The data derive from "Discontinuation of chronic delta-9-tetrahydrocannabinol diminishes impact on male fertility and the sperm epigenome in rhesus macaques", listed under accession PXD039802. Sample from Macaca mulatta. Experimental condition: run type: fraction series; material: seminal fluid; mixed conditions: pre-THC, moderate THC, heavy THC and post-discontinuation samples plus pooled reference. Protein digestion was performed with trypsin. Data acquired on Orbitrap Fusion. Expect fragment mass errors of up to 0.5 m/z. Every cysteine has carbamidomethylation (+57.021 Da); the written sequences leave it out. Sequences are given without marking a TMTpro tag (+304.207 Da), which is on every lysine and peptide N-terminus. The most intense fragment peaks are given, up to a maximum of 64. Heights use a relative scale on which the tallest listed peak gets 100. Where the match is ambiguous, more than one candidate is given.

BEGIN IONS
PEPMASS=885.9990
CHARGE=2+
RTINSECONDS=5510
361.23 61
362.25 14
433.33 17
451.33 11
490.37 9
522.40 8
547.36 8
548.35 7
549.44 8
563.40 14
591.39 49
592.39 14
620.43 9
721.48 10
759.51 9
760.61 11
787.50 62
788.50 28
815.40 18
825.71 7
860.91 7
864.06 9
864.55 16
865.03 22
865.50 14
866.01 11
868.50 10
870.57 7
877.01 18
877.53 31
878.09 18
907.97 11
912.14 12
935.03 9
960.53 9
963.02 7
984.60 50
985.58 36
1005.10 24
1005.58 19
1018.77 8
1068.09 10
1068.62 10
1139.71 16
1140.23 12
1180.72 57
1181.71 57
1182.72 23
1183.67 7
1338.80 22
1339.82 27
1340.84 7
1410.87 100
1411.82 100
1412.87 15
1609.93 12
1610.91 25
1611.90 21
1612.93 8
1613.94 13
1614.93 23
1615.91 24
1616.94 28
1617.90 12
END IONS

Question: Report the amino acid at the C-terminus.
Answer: R, that is, arginine.

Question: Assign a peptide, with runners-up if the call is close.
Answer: QGTPVPANILDWR (very high)

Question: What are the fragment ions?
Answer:
mz,ion
361.23,y2
984.60,y8
1180.72,y10
1338.80,y12
433.33,b1
490.37,b2
591.39,b3
787.50,b5
1410.87,b11
870.57,y7-NH3
563.40,a3
759.51,a5
877.01,precursor-H2O++
362.25,y2 isotope
592.39,b3 isotope
788.50,b5 isotope
985.58,y8 isotope
1411.82,b11 isotope